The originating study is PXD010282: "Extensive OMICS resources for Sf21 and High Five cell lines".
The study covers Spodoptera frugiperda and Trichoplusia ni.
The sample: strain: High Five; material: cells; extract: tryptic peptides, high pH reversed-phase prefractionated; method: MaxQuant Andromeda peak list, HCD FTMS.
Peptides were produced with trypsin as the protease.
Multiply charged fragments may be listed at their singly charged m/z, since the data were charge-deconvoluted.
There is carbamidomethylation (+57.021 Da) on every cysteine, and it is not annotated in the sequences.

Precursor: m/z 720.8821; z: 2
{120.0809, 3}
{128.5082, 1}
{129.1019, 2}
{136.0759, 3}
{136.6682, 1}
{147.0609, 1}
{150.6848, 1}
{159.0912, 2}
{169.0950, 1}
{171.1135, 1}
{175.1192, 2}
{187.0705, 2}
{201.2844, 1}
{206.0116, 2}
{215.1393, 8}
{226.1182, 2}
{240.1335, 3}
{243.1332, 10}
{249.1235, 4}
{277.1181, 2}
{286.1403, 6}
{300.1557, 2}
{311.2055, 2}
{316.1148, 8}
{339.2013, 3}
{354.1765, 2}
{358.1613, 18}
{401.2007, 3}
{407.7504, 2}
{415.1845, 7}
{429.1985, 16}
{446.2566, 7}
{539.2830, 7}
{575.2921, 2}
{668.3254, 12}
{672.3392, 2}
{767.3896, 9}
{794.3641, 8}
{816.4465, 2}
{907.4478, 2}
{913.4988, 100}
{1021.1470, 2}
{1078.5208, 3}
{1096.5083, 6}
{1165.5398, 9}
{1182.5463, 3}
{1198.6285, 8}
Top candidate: IEDAVPAAVEAEVK (0.99)
Elemental formula: C63H105N15O23
Monoisotopic mass: 1439.7508 Da
Precursor mass error: -0.8 ppm
Matched intensity: 75%
Cleavages seen: 8 of 13
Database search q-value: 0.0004
Protein's organism: Trichoplusia ni
Order not fixed by the main ion series: I1-E2, A11-K14
What each peak is:
129.1019 y1-H2O
169.0950 int(PA)
171.1135 int(AV)
187.0705 int(DA)
215.1393 a2
240.1335 int(PAA)
243.1332 b2
286.1403 int(DAV)
300.1557 int(AVE)
316.1148 int(EDA)
339.2013 int(AVPA)
358.1613 b3
401.2007 a4
415.1845 int(EDAV)
429.1985 b4
446.2566 y4
539.2830 int(PAAVEA)
575.2921 y5
767.3896 b8
816.4465 y8
913.4988 y9
1198.6285 y12